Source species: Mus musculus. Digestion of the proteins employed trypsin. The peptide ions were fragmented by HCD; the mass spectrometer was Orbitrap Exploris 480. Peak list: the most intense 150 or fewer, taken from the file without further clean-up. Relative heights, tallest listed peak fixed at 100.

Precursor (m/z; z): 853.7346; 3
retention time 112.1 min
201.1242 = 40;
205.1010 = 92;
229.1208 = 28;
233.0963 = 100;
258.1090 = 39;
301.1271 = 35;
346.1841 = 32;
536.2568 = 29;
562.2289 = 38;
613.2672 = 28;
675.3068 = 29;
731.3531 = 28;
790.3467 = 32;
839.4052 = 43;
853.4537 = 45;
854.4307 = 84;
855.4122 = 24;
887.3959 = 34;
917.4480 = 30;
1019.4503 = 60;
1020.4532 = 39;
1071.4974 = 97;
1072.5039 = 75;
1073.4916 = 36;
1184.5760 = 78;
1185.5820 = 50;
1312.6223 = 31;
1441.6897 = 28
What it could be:
#1 TMLITHMQDLQEVTQDLHYEN (firm)
Modified residues: none; Formula: C109H171N29O38S2; Mass error: +1.5 ppm; Matched intensity: 70%; Backbone bonds with an ion: 10 of 20; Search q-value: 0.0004; Measured neutral mass: 2558.182 Da; Termini: one end was not made by the enzyme; Order not fixed by the main ion series: T1-M2, I4-D9, T14-Q15, H18-N21
Fragment annotation: 233.0963 (b2), 1071.4974 (b9), 205.1010 (a2), 1184.5760 (b10), 1072.5039 (b9 iso1), 1019.4503 (y8), 1185.5820 (b10 iso1), 201.1242 (int(VT)), 1020.4532 (y8 iso1), 258.1090 (int(QE)), 562.2289 (y4), 790.3467 (y6), 346.1841 (b3), 1312.6223 (b11), 675.3068 (y5), 536.2568 (b9++), 1441.6897 (b12), 229.1208 (int(DL))